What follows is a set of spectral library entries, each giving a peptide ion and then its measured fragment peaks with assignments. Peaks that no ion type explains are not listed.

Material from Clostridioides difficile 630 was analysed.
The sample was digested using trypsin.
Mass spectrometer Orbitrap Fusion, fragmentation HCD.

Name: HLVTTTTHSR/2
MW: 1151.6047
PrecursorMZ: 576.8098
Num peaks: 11
175.120 7 y(1)
223.155 64 a(2)
251.150 65 b(2)
332.208 22 b(3)-H2O
350.217 6 b(3)
399.216 7 y(3)
601.306 7 y(5)
702.351 10 y(6)
803.404 43 y(7)
902.470 100 y(8)
1015.558 25 y(9)
Chance of being right: 99%

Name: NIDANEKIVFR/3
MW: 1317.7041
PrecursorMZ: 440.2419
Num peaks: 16
158.092 13 y(1)-NH3
175.119 100 y(1)
200.139 85 a(2)
301.113 7 internal DAN
305.161 22 y(2)-NH3
322.186 40 y(2)
421.255 83 y(3)
444.753 9 y(7)-NH3++
453.264 15 y(7)++
488.781 16 y(8)++
510.223 7 b(5)-H2O
534.340 77 y(4)
546.299 25 y(9)++
662.440 38 y(5)
791.476 33 y(6)
905.513 15 y(7)
Chance of being right: 99%

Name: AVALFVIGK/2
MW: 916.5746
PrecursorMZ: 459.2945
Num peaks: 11
147.113 18 y(1)
171.113 87 b(2)
204.135 56 y(2)
242.150 30 b(3)
317.218 79 y(3)
332.196 100 internal ALF
360.227 25 internal LFV
416.287 37 y(4)
431.264 44 internal VALF
563.358 28 y(5)
747.482 36 y(7)
Chance of being right: 99%

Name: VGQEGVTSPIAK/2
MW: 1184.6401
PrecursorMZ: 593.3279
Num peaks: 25
147.113 23 y(1)
157.097 20 b(2)
186.088 28 internal GQ
211.144 7 internal PI
218.150 31 y(2)
257.158 6 a(3)
258.110 11 internal QE
268.127 7 b(3)-NH3
282.181 12 internal PIA
285.155 32 b(3)
286.139 5 internal EGV
315.129 15 internal GQE
386.204 7 a(4)
397.171 8 b(4)-NH3
414.198 8 b(4)
428.288 67 y(4)
471.219 7 b(5)
506.275 27 y(10)-H2O++
515.317 23 y(5)
616.368 84 y(6)
715.437 10 y(7)
772.457 100 y(8)
883.486 14 y(9)-H2O
901.501 57 y(9)
1086.578 22 y(11)
Chance of being right: 99%